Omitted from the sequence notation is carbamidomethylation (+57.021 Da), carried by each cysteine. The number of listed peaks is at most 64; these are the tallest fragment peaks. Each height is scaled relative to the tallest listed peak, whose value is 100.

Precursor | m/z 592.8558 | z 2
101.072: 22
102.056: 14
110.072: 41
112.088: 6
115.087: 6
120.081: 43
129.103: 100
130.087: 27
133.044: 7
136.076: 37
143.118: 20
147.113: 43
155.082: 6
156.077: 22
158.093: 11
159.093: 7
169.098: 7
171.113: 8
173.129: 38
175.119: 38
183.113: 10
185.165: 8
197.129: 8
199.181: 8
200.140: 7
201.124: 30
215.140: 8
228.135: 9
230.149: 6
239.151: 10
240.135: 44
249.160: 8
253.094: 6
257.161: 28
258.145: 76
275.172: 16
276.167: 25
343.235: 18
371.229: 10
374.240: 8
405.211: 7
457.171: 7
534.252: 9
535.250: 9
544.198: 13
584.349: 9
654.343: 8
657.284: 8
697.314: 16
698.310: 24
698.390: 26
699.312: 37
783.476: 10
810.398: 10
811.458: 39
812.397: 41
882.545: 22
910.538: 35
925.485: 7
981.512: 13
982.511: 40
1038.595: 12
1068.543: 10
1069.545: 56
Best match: GREILELVQK - highly likely, 90%
Mods: none
Calculated mass: 1183.6925 Da
Precursor mass error: +3.9 ppm
Cleavages seen: 4 of 9
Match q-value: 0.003
Protein match: E3 ubiquitin-protein ligase RNF149 (RNF149, Q8NC42)
Observed mass: 1183.697 Da
Residues whose order the peaks leave open: G1-E6
Ions assigned: {"129.103": "y1-H2O", "258.145": "y2-NH3", "147.113": "y1", "910.538": "b8", "257.161": "y2-H2O", "130.087": "y1-NH3", "698.390": "b6", "276.167": "b5-H2O++", "101.072": "Imm-Q", "882.545": "a8", "275.172": "y2", "102.056": "Imm-E", "1038.595": "b9", "374.240": "y3", "112.088": "Imm-R-NH3"}

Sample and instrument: The sample: organism: Homo sapiens; hepatitis C virus; strain: Huh7.5; material: cell lysate streptavidin pull-down; extract: biotinylated proteins, streptavidin enrichment, in-gel trypsin digest. The protease used was trypsin. MS/MS on Q Exactive, fragmentation by HCD.